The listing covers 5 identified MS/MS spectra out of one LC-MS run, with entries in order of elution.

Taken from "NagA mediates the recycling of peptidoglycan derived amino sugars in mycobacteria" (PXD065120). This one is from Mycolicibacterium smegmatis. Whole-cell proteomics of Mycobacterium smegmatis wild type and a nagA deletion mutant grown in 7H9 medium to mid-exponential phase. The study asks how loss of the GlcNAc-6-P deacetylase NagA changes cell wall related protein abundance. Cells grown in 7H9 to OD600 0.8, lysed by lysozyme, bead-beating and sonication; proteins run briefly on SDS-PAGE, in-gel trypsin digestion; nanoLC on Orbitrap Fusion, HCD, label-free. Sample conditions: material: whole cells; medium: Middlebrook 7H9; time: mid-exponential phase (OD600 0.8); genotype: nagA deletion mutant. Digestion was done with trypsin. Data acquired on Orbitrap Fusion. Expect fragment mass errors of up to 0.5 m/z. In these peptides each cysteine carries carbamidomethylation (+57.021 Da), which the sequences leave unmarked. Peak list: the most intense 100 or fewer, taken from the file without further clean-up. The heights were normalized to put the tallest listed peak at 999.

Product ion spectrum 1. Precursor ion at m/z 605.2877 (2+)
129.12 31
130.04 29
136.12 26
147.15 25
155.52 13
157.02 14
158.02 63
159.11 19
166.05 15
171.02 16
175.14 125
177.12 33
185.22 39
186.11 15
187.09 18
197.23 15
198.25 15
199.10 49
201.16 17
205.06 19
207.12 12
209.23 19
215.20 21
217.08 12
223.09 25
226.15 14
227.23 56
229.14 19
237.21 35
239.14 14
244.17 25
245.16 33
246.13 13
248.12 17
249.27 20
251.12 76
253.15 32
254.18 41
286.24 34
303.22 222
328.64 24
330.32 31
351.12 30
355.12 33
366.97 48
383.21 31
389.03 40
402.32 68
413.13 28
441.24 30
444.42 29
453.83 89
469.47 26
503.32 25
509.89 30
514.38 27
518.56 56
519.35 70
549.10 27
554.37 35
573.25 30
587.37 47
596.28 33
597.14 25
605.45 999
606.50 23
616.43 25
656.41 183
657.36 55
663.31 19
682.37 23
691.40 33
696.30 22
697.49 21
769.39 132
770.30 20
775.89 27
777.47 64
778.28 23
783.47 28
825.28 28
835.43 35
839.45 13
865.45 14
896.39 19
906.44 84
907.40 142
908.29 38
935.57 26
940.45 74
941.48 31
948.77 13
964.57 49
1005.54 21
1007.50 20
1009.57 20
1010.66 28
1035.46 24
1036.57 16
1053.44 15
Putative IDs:
- LRDEFMDGAR (confidence 99%)
Peak labels: 175.14 (y(1)+) | 303.22 (y(3)+) | 696.30 (y(6)+) | 825.28 (y(7)+) | 940.45 (y(8)+) | 514.38 (b(4)+) | 907.40 (b(7)+) | 1035.46 (b(9)+) | 229.14 (y(2)-NH3+) | 253.15 (b(2)-NH3+) | 596.28 (p-H2O++) | 908.29 (b(7)+ isotope) | 941.48 (y(8)+ isotope) | 1036.57 (b(9)+ isotope)

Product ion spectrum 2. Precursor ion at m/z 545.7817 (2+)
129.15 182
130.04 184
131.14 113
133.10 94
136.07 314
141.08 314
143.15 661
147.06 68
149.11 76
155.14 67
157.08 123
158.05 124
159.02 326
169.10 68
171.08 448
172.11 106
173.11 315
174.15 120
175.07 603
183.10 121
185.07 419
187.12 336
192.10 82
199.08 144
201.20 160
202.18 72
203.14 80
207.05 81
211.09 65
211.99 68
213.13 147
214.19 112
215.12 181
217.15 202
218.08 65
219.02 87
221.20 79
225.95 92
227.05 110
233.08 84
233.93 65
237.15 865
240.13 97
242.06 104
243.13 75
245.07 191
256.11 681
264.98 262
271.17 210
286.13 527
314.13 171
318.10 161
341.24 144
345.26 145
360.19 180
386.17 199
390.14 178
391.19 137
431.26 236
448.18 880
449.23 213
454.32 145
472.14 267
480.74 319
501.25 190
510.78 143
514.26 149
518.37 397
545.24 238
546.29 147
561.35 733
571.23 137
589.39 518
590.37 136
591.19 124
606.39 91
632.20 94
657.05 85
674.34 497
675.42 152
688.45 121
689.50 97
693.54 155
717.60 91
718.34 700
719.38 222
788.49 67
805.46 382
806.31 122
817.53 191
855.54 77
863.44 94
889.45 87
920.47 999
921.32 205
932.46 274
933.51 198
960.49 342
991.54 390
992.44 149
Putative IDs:
- VADMLIGSER (confidence 99%)
Peak labels: 175.07 (y(1)+) | 391.19 (y(3)+) | 448.18 (y(4)+) | 561.35 (y(5)+) | 674.34 (y(6)+) | 805.46 (y(7)+) | 920.47 (y(8)+) | 991.54 (y(9)+) | 171.08 (b(2)+) | 286.13 (b(3)+) | 157.08 (y(1)-H2O+) | 158.05 (y(1)-NH3+) | 788.49 (y(7)-NH3+) | 143.15 (a(2)+) | 449.23 (y(4)+ isotope) | 675.42 (y(6)+ isotope) | 806.31 (y(7)+ isotope) | 921.32 (y(8)+ isotope) | 992.44 (y(9)+ isotope)

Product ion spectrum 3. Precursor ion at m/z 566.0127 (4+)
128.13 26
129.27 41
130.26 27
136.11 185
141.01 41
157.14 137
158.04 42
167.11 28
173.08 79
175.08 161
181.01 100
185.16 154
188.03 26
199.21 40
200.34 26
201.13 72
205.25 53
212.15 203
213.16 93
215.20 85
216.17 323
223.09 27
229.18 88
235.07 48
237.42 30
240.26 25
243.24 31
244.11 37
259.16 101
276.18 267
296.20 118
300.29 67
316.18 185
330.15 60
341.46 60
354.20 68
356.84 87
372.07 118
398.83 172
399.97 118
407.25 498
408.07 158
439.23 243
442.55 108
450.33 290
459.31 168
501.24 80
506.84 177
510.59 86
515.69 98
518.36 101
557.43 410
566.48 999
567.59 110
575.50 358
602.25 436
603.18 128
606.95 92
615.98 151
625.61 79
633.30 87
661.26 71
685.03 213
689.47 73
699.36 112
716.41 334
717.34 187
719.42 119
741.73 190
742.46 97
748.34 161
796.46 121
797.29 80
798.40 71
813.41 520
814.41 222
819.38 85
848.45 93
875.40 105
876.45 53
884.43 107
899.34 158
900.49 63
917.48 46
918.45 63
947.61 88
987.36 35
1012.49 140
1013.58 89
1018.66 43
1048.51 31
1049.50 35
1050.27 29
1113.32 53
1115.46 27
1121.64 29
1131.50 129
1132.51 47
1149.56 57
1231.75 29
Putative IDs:
- ESHPHDITMTVEAPNYYTR (confidence 99%)
Peak labels: 175.08 (y(1)+) | 276.18 (y(2)+) | 439.23 (y(3)+) | 602.25 (y(4)+) | 716.41 (y(5)+) | 813.41 (y(6)+) | 407.25 (y(6)++) | 884.43 (y(7)+) | 354.20 (b(3)+) | 917.48 (b(8)+) | 459.31 (b(8)++) | 1048.51 (b(9)+) | 1149.56 (b(10)+) | 575.50 (b(10)++) | 689.47 (b(12)++) | 157.14 (y(1)-H2O+) | 259.16 (y(2)-NH3+) | 699.36 (y(5)-NH3+) | 199.21 (b(2)-H2O+) | 515.69 (b(9)-H2O++) | 1131.50 (b(10)-H2O+) | 615.98 (b(11)-H2O++) | 136.11 (imm. Y) | 603.18 (y(4)+ isotope) | 717.34 (y(5)+ isotope) | 814.41 (y(6)+ isotope) | 1132.51 (b(10)-H2O+ isotope)

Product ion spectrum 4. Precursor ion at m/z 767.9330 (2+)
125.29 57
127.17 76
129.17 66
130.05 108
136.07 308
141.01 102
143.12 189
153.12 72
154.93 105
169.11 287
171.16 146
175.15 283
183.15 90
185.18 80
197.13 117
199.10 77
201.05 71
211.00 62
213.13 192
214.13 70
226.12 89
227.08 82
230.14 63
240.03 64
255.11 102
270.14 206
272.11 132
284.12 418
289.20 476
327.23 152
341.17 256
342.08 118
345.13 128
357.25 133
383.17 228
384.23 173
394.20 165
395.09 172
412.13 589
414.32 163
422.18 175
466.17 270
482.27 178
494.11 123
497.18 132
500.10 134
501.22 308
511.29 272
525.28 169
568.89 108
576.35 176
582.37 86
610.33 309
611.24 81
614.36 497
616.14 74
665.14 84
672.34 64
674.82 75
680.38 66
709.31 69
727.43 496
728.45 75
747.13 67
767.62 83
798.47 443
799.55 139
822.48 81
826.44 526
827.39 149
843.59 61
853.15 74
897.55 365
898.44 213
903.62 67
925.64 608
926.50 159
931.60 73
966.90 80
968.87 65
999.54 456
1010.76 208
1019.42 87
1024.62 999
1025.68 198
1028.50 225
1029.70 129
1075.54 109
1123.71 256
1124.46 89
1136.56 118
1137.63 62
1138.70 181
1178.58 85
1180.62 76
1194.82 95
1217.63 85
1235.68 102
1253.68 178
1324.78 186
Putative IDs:
- AGPDAVVVVLLPDGGR (confidence 99%)
Peak labels: 175.15 (y(1)+) | 289.20 (y(3)+) | 501.22 (y(5)+) | 614.36 (y(6)+) | 727.43 (y(7)+) | 826.44 (y(8)+) | 925.64 (y(9)+) | 1024.62 (y(10)+) | 1123.71 (y(11)+) | 1194.82 (y(12)+) | 129.17 (b(2)+) | 226.12 (b(3)+) | 341.17 (b(4)+) | 412.13 (b(5)+) | 511.29 (b(6)+) | 610.33 (b(7)+) | 394.20 (b(5)-H2O+) | 903.62 (b(10)-H2O+) | 582.37 (a(7)+) | 611.24 (b(7)+ isotope) | 728.45 (y(7)+ isotope) | 827.39 (y(8)+ isotope) | 926.50 (y(9)+ isotope) | 1025.68 (y(10)+ isotope)

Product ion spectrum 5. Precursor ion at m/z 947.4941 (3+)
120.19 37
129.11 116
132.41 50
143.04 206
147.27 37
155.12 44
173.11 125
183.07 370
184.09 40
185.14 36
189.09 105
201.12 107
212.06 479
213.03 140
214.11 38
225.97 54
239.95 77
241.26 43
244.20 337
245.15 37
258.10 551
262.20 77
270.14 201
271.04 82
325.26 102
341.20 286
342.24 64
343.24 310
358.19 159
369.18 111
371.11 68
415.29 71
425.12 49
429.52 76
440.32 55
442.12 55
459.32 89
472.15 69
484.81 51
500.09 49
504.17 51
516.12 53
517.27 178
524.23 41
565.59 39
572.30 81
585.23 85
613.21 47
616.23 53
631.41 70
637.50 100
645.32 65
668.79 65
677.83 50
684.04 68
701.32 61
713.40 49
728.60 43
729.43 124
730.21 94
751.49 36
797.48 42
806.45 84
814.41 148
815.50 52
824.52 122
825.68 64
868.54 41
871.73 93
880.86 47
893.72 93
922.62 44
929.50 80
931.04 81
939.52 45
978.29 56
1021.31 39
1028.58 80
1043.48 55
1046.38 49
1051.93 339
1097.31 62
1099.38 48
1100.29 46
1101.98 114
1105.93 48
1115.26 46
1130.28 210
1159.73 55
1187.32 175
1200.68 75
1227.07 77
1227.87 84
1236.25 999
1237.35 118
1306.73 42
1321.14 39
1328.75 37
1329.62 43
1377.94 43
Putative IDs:
- EAGLPDGVFNVLQGDKTAVDELLTNPK (confidence 99%)
Peak labels: 244.20 (y(2)+) | 358.19 (y(3)+) | 459.32 (y(4)+) | 572.30 (y(5)+) | 343.24 (y(6)++) | 814.41 (y(7)+) | 929.50 (y(8)+) | 1028.58 (y(9)+) | 1200.68 (y(11)+) | 1328.75 (y(12)+) | 1051.93 (y(19)++) | 1187.32 (y(22)++) | 201.12 (b(2)+) | 258.10 (b(3)+) | 371.11 (b(4)+) | 129.11 (y(1)-H2O+) | 341.20 (y(3)-NH3+) | 797.48 (y(7)-NH3+) | 183.07 (b(2)-H2O+) | 173.11 (a(2)+) | 871.73 (y(16)++ or b(17)++) | 120.19 (imm. F) | 815.50 (y(7)+ isotope)